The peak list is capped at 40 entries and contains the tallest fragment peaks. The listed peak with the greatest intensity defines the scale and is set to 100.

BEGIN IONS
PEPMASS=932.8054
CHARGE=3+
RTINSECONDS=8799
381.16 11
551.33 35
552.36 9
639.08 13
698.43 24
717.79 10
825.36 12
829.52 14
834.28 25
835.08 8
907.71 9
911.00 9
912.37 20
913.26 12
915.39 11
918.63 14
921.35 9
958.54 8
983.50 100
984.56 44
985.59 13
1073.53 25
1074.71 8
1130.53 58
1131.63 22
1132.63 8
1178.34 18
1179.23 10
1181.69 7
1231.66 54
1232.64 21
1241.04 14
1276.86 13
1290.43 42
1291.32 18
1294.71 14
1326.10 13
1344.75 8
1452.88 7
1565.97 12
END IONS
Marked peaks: y5 551.33 | y6 +F 698.43 | y7 +M 829.52 | y8 +E 958.54 | y9 +D 1073.53 | y10 +G 1130.53 | y11 +T 1231.66 | y12 +L 1344.75 | y17^2 907.71 | y22^2 1178.34 | b8 912.37 | b9 +A 983.50 | b11 +PT 1181.69 | b12 +L 1294.71 | b14 +SA 1452.88 | b15 +L 1565.97 | b16^2 +T 834.28 | b23^2 1241.04 | b24^2 +V 1290.43 | b25^2 +A 1326.10 | b18-H2O^2 911.00 | y5 13C 552.36 | b8 13C 913.26 | y9 13C 1074.71 | y10 13C 1131.63 | y11 13C 1232.64
Plausible peptides:
1) (carb)-LTALGEHFAPTLSALTGDEMFPHVAK: medium, 70%

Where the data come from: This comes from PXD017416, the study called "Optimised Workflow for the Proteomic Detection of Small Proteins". The sample was obtained from Bacillus subtilis subsp. subtilis str. 168. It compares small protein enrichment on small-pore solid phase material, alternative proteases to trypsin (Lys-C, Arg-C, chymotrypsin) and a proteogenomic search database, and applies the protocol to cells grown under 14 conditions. The sample: strain: 168 trp+; material: cells; extract: Lys-C digest; method: LTQ Orbitrap Elite, CID. Protein digestion was performed with trypsin. For these spectra the fragmentation method was CID. Fragment tolerance: 0.5 m/z.